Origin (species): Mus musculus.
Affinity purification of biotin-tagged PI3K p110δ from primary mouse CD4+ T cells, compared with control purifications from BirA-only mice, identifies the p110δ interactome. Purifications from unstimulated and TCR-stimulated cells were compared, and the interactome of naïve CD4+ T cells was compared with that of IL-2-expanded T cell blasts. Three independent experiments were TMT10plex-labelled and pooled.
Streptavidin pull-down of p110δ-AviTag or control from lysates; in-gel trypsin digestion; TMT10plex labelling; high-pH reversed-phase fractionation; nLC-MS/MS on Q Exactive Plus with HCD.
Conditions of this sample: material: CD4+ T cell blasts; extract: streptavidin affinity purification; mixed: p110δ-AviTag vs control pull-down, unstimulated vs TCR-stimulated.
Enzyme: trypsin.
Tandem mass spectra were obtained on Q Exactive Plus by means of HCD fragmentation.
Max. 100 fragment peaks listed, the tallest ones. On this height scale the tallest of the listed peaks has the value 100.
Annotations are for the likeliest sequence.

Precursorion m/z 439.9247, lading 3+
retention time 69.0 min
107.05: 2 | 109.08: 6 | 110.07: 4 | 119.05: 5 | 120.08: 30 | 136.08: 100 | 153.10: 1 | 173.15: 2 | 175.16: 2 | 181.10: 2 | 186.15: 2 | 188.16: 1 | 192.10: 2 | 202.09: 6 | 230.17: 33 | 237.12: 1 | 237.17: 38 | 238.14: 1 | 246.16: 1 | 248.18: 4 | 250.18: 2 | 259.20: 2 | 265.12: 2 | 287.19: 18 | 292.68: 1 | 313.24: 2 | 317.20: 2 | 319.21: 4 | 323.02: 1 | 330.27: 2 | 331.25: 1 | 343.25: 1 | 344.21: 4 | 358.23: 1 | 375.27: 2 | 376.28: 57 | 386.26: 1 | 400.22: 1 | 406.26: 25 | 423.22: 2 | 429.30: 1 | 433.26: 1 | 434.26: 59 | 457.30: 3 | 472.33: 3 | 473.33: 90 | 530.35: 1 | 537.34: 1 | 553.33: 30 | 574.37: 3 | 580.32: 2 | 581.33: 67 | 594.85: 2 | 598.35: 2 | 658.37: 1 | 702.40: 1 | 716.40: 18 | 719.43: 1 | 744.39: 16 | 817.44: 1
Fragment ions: immonium F at 120.08 | immonium Y at 136.08 | tag ion at 230.17 | internal YT-CO at 237.12 | y2(2+) at 237.17 | a1 at 259.20 | internal YT at 265.12 | b1 at 287.19 | y1 at 376.28 | a2 at 406.26 | b2 at 434.26 | y2 at 473.33 | a3 at 553.33 | y3 at 574.37 | b3 at 581.33 | a4 at 716.40 | y4-H2O at 719.43 | b4 at 744.39
Peptide candidates:
* [TMT6plex]-GFFYTPK[TMT6plex] (probable)
Modifications: a TMT 6/10/11-plex tag on the N-terminus and a TMT 6/10/11-plex tag on K7 | Theoretical neutral mass: 1316.7535 Da | Mass error: -0.9 ppm | Cleavages seen: 6 of 6 | Source protein: Insulin-1 (Ins1, P01325) | Position in protein: 47-53 | Taxon: Mus musculus | Measured neutral mass: 1316.752 Da